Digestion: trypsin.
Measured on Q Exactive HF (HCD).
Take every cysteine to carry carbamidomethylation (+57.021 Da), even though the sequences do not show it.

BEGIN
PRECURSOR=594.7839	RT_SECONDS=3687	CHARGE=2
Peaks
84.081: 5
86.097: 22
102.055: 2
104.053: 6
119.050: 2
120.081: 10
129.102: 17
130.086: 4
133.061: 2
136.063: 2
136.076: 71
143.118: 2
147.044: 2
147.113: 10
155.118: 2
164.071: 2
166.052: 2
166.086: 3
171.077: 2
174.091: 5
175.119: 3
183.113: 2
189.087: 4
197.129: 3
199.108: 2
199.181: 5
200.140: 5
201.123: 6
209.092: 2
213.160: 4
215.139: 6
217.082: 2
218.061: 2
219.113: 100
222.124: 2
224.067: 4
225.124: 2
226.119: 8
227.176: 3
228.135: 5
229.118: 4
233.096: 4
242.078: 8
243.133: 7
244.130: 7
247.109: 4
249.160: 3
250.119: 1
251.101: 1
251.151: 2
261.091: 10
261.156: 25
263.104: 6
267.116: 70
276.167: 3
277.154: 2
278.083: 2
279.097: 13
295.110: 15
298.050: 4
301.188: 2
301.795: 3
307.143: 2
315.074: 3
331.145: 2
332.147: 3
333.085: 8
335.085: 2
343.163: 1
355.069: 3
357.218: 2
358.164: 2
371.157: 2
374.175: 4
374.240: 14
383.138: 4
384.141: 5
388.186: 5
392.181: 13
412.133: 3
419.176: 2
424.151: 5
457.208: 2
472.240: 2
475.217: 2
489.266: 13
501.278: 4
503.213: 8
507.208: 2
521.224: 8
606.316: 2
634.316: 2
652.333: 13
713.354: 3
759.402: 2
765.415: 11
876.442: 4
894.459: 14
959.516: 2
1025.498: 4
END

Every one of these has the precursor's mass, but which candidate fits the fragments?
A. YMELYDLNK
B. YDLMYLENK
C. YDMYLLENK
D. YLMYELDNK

Answer: A (YMELYDLNK). b and y ions matched to peaks: 10 for A, 5 for B, 4 for C and 5 for D.

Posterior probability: 99%
Assigned peaks: {"imm(K-17)": 84.081, "imm(L/I)": 86.097, "imm(E)": 102.055, "imm(M)": 104.053, "y1-18": 129.102, "y1-17": 130.086, "imm(Y)": 136.076, "y1": 147.113, "int LN-28": 200.140, "int DL-28": 201.123, "int EL-28": 215.139, "int EL-18": 225.124, "int LN": 228.135, "int DL": 229.118, "int ME-28": 233.096, "int EL": 243.133, "y2-17": 244.130, "int LY-28": 249.160, "int YD-28": 251.101, "int ME": 261.091, "y2": 261.156, "a2": 267.116, "int LY": 277.154, "int YD": 279.097, "b2": 295.110, "int DLN": 343.163, "int MEL": 374.175, "y3": 374.240, "int LYD": 392.181, "b3": 424.151, "y4-17": 472.240, "y4": 489.266, "int ELYD": 521.224, "y5-18": 634.316, "y5": 652.333, "y6": 765.415, "y7-18": 876.442, "y7": 894.459, "y8": 1025.498}